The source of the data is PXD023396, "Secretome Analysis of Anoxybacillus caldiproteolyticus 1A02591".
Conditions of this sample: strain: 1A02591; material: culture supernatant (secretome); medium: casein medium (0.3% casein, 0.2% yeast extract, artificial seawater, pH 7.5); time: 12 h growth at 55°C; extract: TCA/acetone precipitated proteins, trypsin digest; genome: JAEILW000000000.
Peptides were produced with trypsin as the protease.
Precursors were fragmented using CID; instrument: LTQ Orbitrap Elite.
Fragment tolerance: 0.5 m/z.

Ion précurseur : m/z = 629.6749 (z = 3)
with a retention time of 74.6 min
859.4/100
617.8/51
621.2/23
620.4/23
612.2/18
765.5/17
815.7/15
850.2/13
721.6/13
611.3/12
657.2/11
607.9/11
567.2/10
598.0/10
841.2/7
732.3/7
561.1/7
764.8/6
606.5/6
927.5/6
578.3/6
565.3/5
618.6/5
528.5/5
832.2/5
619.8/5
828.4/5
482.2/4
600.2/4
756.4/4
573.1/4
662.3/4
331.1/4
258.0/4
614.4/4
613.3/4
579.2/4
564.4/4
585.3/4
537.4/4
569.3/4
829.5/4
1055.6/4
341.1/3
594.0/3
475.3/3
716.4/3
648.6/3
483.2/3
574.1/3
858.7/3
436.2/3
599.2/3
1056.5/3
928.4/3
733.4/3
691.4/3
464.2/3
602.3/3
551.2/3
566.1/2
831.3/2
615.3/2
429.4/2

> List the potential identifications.
AVSTSETRPILTGVNWR (prob. 0.99)

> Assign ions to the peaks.
475.3 [y(3) +NWR]; 732.3 [y(6) +TGV]; 1055.6 [y(9) +PIL]; 528.5 [y(9)^2+]; 721.6 [y(12)^2+ +ETR]; 815.7 [y(14)^2+ +TS]; 859.4 [y(15)^2+ +S]; 258.0 [b(3) +AVS]; 578.3 [b(11)^2+]; 850.2 [y(15)-18^2+]; 567.2 [y(15)-18^3+]; 341.1 [b(4)-18]; 657.2 [y(11)^2+ or b(13)^2+]; 733.4 [y(6) isotope]; 1056.5 [y(9) isotope]